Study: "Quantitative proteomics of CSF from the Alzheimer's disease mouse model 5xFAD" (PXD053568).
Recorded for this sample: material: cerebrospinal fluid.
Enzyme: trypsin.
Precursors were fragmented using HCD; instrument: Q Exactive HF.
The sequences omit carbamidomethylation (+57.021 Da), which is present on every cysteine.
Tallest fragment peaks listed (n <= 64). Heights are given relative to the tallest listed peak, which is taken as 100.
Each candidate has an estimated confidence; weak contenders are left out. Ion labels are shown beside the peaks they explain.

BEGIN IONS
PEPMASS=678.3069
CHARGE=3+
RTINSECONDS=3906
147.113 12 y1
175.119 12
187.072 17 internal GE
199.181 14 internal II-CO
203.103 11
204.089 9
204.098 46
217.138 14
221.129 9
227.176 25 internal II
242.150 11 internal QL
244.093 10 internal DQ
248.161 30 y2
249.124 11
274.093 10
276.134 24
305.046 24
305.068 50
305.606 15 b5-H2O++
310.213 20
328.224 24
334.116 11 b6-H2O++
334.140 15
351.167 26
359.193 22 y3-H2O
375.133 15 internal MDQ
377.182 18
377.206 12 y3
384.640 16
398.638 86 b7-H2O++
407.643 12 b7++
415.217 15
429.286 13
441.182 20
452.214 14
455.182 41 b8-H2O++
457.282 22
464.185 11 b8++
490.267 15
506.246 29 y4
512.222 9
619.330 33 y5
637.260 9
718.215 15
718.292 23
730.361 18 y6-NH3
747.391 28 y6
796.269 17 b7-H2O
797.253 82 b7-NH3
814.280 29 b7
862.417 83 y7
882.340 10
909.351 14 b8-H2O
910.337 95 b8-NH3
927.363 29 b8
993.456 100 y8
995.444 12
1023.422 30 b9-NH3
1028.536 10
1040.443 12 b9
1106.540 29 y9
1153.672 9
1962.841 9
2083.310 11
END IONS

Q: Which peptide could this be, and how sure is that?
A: QSDCHGEIIMDQLEETK (secure)

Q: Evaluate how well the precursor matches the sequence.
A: m/z calculated: 678.3032. Resulting error: +5.5 ppm.

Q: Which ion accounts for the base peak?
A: m/z 993.456 is labelled y8, which refers to the last 8 residues (MDQLEETK), charge 1+.

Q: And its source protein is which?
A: CD59A glycoprotein (Cd59a, O55186), residues 66 to 82.